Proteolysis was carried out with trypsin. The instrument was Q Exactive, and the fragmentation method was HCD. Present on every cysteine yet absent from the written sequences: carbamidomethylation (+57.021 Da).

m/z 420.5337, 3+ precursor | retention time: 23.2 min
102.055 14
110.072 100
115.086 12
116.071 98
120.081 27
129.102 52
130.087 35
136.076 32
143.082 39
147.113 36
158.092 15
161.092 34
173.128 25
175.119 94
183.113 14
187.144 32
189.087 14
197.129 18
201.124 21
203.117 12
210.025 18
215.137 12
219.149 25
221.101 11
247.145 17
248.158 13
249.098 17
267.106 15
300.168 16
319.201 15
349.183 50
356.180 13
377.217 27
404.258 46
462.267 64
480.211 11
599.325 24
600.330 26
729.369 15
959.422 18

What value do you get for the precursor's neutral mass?
Neutral mass = 3 × (m/z − 1.00728) = 1258.579 Da.

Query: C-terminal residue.
R, that is, arginine.

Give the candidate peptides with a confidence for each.
- STLDDEHLSSR [0.99]

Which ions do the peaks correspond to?
- 175.119: y1+
- 349.183: y3+
- 462.267: y4+
- 599.325: y5+
- 300.168: y5++
- 189.087: b2+
- 158.092: y1-NH3+
- 161.092: a2+
- 102.055: E immonium
- 110.072: H immonium

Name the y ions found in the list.
y1, y3, y4 and y5.

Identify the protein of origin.
Heat shock 70 kDa protein cognate 1 (Hsc70-1, P29843), residues 551 to 561 (not unique: other genes encoding it, 1).

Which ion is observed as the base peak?
mz=110.072; ion=H immonium; description=the immonium ion of histidine